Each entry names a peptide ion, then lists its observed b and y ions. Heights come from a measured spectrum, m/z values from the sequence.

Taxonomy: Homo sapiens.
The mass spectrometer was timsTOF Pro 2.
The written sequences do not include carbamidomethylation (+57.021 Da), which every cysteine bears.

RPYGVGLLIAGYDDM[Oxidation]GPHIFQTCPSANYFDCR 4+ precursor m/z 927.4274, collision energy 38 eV
[
335.150|37 y2
372.214|42 b7(2+)
428.756|36 b8(2+)
450.177|33 y3
473.198|50 y7(2+)
485.298|48 b9(2+)
520.816|100 b10(2+)
549.327|33 b11(2+)
565.240|72 y9(2+)
573.314|19 b5
597.245|24 y4
630.336|34 b6
630.859|7 b12(2+)
645.255|53 y10(2+)
688.372|18 b13(2+)
743.420|50 b7
745.886|16 b14(2+)
759.809|46 y12(2+)
760.308|7 y5
856.504|32 b8
874.351|37 y6
945.388|31 y7
969.588|35 b9
1032.420|31 y8
1040.625|15 b10
1095.046|34 b20(2+)
1097.647|29 b11
1129.473|50 y9
1159.075|52 b21(2+)
1223.996|28 y20(2+)
1289.504|29 y10
1289.615|27 b23(2+)
1305.528|35 y21(2+)
1334.038|33 y22(2+)
1369.557|16 y23(2+)
1375.737|33 b13
1426.099|29 y24(2+)
1490.764|16 b14
]

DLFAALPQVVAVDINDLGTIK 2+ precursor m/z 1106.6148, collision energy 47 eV
[
260.197|18 y2
361.245|6 y3
376.187|50 b3
418.266|5 y4
447.224|25 b4
518.261|100 b5
531.350|25 y5
631.345|92 b6
760.420|13 y7
873.504|11 y8
955.525|12 b9
988.531|12 y9
1054.593|15 b10
1087.599|13 y10
1125.630|14 b11
1158.636|27 y11
1224.699|14 b12
1257.705|5 y12
1356.773|15 y13
1484.832|12 y14
1581.885|18 y15
]

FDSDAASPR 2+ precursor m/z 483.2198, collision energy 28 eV
[
263.103|28 b2
272.172|13 y2
359.204|31 y3
430.241|71 y4
501.278|99 y5
616.305|58 y6
703.337|100 y7
818.364|31 y8
]

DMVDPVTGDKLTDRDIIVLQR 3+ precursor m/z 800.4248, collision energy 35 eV
[
247.075|31 b2
346.143|70 b3
461.170|69 b4
506.817|40 y8(2+)
558.223|12 b5
657.291|12 b6
671.396|55 y11(2+)
735.444|22 y12(2+)
741.498|53 y6
758.339|12 b7
821.468|100 y14(2+)
871.992|58 y15(2+)
921.526|78 y16(2+)
970.052|74 y17(2+)
992.506|81 b18(2+)
1027.566|78 y18(2+)
1077.100|22 y19(2+)
]

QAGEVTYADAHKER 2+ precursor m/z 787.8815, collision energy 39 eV
[
304.162|56 y2
386.167|44 b4
432.257|53 y3
485.235|43 b5
569.315|29 y4
586.283|23 b6
640.353|48 y5
749.346|10 b7
755.379|61 y6
820.384|23 b8
826.417|100 y7
989.480|10 y8
1090.528|62 y9
1189.596|22 y10
1375.660|26 y12
1446.697|81 y13
]

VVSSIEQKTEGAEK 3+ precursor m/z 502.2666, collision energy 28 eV
[
276.155|25 y2
347.193|41 y3
373.208|17 b4
404.214|51 y4
445.733|34 y8(2+)
510.254|47 y9(2+)
533.257|44 y5
551.293|31 b10(2+)
566.796|29 y10(2+)
610.312|20 y11(2+)
634.304|83 y6
653.828|100 y12(2+)
703.362|29 y13(2+)
762.399|65 y7
890.458|54 y8
1019.500|61 y9
1132.584|7 y10
1219.616|7 y11
]

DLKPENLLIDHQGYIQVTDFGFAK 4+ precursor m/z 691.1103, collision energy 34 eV
[
365.218|59 y3
454.266|33 b4
569.308|96 y5
644.848|30 b11(2+)
684.335|75 y6
697.352|58 b6
737.372|87 y13(2+)
737.388|14 b13(2+)
785.383|77 y7
810.436|38 b7
875.462|45 b15(2+)
884.451|71 y8
939.491|65 b16(2+)
976.499|14 y17(2+)
989.026|14 b17(2+)
1012.510|17 y9
1154.584|100 y20(2+)
]